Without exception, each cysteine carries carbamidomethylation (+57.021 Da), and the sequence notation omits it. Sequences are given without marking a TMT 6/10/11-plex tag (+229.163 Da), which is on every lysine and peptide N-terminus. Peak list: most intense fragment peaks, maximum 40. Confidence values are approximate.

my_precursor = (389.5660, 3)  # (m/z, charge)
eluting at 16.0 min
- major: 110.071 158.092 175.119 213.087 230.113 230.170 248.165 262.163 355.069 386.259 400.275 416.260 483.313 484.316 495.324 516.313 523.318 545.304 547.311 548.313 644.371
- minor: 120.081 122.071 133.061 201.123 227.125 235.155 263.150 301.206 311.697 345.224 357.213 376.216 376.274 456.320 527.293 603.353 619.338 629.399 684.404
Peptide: VGHVEAGLR, 0.99
Modified residues: only the fixed ones
Monoisotopic mass: 1165.6770 Da
Bond coverage: 6 of 8
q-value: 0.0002
From protein: UDP-N-acetylglucosamine 2-epimerase (non-hydrolyzing) (DQK91_05400, A0A6P1ZKM9)
Observed mass: 1165.676 Da
Residues whose order the peaks leave open: V1-G2, G7-L8
Peaks accounted for:
- immonium H, 110.071
- y_1-17, 158.092
- y_1, 175.119
- cleaved tag, 230.170
- b_3^2+, 262.163
- b_4^2+, 311.697
- y_3, 345.224
- b_5^2+, 376.216
- b_2, 386.259
- y_4, 416.260
- a_3, 495.324
- b_3, 523.318
- y_5-18, 527.293
- y_5, 545.304
- y_6, 644.371

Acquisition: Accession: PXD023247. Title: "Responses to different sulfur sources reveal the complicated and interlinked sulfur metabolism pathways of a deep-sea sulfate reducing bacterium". Origin (species): Oceanidesulfovibrio marinus. Sample details: run type: fraction series; strain: CS1; material: cells. Digestion enzyme: trypsin. Instrument: Q Exactive Plus; fragmentation: HCD.